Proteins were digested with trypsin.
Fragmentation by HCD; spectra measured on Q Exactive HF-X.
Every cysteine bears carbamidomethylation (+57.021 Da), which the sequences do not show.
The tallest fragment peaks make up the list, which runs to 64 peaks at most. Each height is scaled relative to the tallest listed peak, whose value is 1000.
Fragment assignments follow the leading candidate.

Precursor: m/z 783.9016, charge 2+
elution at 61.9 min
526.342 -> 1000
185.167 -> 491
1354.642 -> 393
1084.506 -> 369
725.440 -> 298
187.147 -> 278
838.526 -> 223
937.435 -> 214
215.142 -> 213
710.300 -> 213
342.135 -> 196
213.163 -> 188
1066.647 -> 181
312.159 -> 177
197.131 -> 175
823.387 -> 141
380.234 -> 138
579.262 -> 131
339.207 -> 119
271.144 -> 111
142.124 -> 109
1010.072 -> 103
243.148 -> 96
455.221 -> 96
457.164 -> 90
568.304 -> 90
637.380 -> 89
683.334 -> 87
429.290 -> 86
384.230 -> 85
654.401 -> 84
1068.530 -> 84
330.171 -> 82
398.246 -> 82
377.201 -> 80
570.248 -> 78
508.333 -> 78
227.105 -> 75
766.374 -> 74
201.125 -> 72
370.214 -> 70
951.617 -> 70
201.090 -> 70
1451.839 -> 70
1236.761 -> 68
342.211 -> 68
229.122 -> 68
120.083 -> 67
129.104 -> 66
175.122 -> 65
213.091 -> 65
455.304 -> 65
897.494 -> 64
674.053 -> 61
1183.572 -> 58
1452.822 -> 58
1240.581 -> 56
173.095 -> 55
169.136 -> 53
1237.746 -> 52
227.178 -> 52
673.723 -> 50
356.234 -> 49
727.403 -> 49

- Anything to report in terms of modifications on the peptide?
  None.

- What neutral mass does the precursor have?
  A neutral mass of 1565.789 Da follows from (m/z − 1.00728) × 2.

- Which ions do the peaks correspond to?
  175.12 is y1 +R; 377.20 is y3 +MA; 579.26 is y5 +SD; 710.30 is y6 +M; 823.39 is y7 +L; 937.44 is y8 +N; 1084.51 is y9 +F; 1183.57 is y10 +V; 1354.64 is y13 +GGG; 213.16 is b2 +IV; 384.23 is b5 +GGG; 185.17 is a2; 356.23 is a5; 271.14 is internal VGGG; 120.08 is immonium F

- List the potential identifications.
  IVGGGVFNLMSDMAR [99%]

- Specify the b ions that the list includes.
  b2 and b5.

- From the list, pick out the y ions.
  y1, y3, y5, y6, y7, y8, y9, y10 and y13.

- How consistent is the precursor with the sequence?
  Calculated m/z: 783.8920; error: +12.3 ppm.

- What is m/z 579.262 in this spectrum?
  Peak at m/z 579.262, assigned y5: the last 5 residues (SDMAR), charge 1+.